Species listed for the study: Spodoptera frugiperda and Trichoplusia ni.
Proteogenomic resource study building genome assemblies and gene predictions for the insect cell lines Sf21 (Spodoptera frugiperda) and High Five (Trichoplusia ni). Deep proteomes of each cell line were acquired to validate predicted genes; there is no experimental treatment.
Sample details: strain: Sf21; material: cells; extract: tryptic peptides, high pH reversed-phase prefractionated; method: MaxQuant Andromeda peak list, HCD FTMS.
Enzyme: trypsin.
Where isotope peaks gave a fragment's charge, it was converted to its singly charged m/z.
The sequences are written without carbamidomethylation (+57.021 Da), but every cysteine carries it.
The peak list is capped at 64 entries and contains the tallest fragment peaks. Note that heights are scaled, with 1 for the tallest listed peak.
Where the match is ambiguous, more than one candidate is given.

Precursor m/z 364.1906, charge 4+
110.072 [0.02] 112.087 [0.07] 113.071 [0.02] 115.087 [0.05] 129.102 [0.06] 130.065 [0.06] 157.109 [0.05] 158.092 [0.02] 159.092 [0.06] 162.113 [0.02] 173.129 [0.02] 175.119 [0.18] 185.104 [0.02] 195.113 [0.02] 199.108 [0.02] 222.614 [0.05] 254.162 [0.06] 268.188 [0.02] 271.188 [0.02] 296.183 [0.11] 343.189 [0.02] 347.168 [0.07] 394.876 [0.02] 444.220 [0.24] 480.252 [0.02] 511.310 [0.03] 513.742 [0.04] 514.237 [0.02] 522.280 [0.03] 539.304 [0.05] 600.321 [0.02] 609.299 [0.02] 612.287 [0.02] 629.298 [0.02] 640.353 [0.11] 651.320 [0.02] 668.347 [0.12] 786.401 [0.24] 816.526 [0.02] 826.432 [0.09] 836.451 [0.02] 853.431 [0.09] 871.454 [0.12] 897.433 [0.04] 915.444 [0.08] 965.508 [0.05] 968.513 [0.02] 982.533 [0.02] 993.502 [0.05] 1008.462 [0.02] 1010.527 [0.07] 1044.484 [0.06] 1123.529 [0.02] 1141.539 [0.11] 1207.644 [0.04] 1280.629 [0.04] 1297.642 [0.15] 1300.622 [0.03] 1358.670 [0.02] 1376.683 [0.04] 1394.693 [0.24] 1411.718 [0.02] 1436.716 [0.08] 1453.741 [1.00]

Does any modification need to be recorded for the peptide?
No, none.

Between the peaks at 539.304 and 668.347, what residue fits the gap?
The peaks are 129.043 apart, matching glutamate (E) with residue mass 129.043.

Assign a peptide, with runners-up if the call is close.
RRPEEWRPGDR [0.99]

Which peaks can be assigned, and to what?
imm R-NH3 112.087
b2++ 157.109
y1-NH3 158.092
imm W 159.092
y1 175.119
y4++ 222.614
int. RP 254.162
b2-NH3 296.183
int. WR 343.189
y3 347.168
y4 444.220
a4 511.310
y8-H2O++ 513.742
y8-NH3++ 514.237
b4-NH3 522.280
b4 539.304
y5 600.321
a5 640.353
b5-NH3 651.320
b5 668.347
y6 786.401
y7-H2O 897.433
y7 915.444
a7 982.533
b7-NH3 993.502
b7 1010.527
y8 1044.484
y9-H2O 1123.529
y9 1141.539
y10 1297.642
parent 1453.741

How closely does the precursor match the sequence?
The theoretical m/z is 364.1906, which gives an error of -0.1 ppm.

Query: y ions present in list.
y1, y3, y4, y5, y6, y7, y8, y9 and y10.

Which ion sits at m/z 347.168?
Assignment for m/z 347.168: y3, i.e. the last 3 residues (GDR), charge 1+.